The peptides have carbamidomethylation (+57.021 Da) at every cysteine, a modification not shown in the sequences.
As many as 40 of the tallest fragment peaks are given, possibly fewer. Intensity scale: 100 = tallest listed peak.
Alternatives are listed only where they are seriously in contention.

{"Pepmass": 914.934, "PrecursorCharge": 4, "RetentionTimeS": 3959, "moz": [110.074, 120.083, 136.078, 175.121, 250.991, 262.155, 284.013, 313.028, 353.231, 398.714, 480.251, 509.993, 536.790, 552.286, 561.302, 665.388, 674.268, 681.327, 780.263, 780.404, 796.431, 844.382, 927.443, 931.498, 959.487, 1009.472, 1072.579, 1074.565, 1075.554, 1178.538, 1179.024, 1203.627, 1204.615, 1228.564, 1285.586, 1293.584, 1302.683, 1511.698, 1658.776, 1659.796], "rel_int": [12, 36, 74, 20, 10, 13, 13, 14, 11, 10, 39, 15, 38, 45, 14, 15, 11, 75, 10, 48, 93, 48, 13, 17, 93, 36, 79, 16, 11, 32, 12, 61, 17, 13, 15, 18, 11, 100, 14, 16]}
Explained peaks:
imm. H 110.074
imm. F 120.083
imm. Y 136.078
y1 175.121
b3 353.231
b8^2+ 398.714
b9^2+ 480.251
b10^2+ 536.790
y4 552.286
b7 665.388
y5 681.327
y6 780.404
b8 796.431
a9 931.498
b9 959.487
y8 1009.472
b10 1072.579
b11 1203.627
y10 1285.586
b12 1302.683
y12 1511.698
Leading candidate: PVRPSGAMYLMVGIEMEHFPEFENDVEFTER
Posterior probability: 0.90
Next best: -
Chemical formula: C163H242N40O50S3
Monoisotopic mass: 3655.6786 Da
From protein: Tyrosine aminotransferase (TAT, P17735)
Protein positions: 365-395
Organism: Homo sapiens

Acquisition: The origin of the sample is Homo sapiens. Protease: trypsin. The technique used to fragment the peptides was HCD.